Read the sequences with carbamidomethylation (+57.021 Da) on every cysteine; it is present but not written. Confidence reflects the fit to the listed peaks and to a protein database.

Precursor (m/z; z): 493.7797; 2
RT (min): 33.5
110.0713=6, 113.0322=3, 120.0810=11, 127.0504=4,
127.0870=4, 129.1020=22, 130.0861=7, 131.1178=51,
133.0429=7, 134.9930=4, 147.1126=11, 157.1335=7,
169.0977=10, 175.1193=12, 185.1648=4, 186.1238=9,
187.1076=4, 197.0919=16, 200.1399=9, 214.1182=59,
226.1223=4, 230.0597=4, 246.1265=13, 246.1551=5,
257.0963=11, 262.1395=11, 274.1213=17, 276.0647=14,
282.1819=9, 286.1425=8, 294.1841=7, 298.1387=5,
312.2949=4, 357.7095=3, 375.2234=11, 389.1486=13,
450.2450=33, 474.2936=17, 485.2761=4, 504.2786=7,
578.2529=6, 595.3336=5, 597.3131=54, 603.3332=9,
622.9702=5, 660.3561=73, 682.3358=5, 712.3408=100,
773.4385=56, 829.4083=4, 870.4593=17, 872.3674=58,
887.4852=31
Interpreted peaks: 147.11 = y1 +K, 262.14 = y2 +D, 375.22 = y3 +L, 474.29 = y4 +V, 603.33 = y5 +E, 660.36 = y6 +G, 773.44 = y7 +I, 887.49 = y8 +N, 214.12 = b2 +VN, 129.10 = y1-18, 130.09 = y1-17, 870.46 = y8-17, 197.09 = b2-17, 186.12 = a2
Top hit: VNIGEVLDK (99%)
Modifications: none | Calculated monoisotopic mass: 985.5444 Da | Precursor mass error: +0.4 ppm | Bond coverage: 8 of 8 | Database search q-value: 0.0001 | From protein: Serine/threonine-protein kinase PRP4 homolog (PRP4K, Q13523) | Protein positions: 677-685 | Protein's organism: Homo sapiens | Neutral mass: 985.545 Da

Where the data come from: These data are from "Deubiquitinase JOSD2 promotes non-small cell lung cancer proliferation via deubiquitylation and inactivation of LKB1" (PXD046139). Sample source (organism): Homo sapiens. The sample: material: cell lysate affinity pull-down. The protein sample was treated with trypsin for digestion. Precursors were fragmented using HCD; instrument: Q Exactive Plus.